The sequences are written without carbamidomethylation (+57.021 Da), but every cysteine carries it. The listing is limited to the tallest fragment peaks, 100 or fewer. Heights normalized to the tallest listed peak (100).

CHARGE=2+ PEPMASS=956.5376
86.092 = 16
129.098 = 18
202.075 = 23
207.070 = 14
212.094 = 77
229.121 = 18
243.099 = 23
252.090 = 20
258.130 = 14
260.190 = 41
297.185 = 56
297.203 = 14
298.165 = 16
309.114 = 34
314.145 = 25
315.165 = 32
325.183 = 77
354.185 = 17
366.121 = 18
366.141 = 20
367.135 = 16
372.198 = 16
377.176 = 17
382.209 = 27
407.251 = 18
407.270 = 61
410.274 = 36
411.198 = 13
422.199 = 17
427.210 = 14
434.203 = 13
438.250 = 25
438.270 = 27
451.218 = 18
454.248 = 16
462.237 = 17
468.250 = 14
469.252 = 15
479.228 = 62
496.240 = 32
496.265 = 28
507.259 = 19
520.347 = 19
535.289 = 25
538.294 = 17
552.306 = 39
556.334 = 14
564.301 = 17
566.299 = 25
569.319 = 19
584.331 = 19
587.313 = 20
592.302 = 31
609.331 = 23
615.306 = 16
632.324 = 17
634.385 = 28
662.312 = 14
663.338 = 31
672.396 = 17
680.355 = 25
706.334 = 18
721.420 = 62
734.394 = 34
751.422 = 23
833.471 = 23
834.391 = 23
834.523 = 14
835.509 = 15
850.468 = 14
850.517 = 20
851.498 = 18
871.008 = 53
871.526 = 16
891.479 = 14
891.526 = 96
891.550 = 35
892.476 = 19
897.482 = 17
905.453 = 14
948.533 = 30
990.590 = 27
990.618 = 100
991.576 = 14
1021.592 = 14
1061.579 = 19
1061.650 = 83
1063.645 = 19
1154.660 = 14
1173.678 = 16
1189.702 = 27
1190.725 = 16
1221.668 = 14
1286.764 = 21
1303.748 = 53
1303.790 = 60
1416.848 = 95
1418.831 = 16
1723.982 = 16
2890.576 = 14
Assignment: GNPGGLLNQAVGLSNLFIK (confidence 0.99)
Mods: none
Elemental formula: C86H142N24O25
Calculated mass: 1911.0578 Da
Mass error: +1.5 ppm
Share of listed intensity explained: 34%
Bond coverage: 12 of 18
Observed mass: 1911.061 Da
Fragment annotation:
* 309.114 = b4-NH3
* 314.145 = internal NQA
* 315.165 = internal LSN
* 366.141 = b5-NH3
* 407.270 = y3
* 438.270 = internal PGGLL
* 462.237 = internal SNLF
* 479.228 = b6-NH3
* 520.347 = y4
* 592.302 = b7-NH3
* 609.331 = b7
* 634.385 = y5
* 721.420 = y6
* 834.523 = y7
* 871.008 = y17^2
* 891.526 = y8
* 905.453 = b10-NH3
* 990.590 = y9
* 1061.650 = y10
* 1189.702 = y11
* 1303.748 = y12
* 1416.848 = y13
* 1723.982 = y17-NH3

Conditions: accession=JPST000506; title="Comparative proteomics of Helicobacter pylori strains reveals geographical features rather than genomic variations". Digestion enzyme: trypsin.